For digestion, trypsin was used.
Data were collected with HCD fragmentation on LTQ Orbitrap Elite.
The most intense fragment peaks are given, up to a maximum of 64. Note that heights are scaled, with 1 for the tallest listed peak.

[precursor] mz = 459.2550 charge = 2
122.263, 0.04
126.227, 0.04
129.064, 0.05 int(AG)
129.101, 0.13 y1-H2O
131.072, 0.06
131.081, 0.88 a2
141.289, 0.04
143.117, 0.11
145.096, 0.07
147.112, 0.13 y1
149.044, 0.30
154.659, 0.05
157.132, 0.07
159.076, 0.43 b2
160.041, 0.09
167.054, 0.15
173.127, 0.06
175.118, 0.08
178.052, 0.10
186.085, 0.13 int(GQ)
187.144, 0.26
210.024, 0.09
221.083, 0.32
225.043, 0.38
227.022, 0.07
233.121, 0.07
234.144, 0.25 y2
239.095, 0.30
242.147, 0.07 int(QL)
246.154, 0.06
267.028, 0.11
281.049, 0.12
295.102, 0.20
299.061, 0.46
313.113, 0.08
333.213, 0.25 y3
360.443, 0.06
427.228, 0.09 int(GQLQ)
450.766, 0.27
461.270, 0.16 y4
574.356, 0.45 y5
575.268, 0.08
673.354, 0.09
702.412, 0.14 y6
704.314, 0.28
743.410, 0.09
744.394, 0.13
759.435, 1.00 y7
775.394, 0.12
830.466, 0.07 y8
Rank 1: SAGQLQVSK 99%
Theoretical neutral mass: 916.4978 Da
Residues whose order the peaks leave open: none